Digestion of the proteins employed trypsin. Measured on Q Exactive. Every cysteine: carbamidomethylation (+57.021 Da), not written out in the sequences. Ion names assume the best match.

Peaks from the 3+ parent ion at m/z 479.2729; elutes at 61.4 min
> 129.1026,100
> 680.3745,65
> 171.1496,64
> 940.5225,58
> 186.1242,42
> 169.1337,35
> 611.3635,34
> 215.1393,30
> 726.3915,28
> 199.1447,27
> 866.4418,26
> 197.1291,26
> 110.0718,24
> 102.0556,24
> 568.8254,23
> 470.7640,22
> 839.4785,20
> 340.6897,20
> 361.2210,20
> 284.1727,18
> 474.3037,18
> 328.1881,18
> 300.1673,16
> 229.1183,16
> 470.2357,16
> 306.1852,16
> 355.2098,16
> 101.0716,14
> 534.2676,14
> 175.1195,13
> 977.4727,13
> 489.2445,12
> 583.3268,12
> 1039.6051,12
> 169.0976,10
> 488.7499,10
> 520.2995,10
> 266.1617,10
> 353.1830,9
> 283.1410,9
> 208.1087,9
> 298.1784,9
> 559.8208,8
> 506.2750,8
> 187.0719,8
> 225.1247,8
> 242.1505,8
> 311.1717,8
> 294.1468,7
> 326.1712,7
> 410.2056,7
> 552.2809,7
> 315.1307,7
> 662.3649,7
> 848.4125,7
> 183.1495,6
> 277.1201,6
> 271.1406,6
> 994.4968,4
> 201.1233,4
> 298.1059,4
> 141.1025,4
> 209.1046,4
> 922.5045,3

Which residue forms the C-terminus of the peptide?
R = arginine.

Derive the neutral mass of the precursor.
1434.797 Da, which is the difference m/z − 1.00728 multiplied by 3.

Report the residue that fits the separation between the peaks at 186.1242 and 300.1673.
Observed difference: 114.0431. Matching residue: asparagine (N). Residue mass: 114.0429.

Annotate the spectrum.
y1 175.1195 | y3 361.2210 | y4 474.3037 | y5 611.3635 | y5^2 306.1852 | y6 726.3915 | y7 839.4785 | y8 940.5225 | y8^2 470.7640 | y9^2 520.2995 | y10^2 568.8254 | b2 186.1242 | b3 300.1673 | y8-18 922.5045 | y10-18^2 559.8208 | b2-17 169.0976 | b3-17 283.1410 | internal-PVT 298.1784 | internal-NPV 311.1717 | imm(H) 110.0718

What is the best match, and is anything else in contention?
GKNPVTLDHLSVR
P(correct): 0.99
Runners-up: nothing close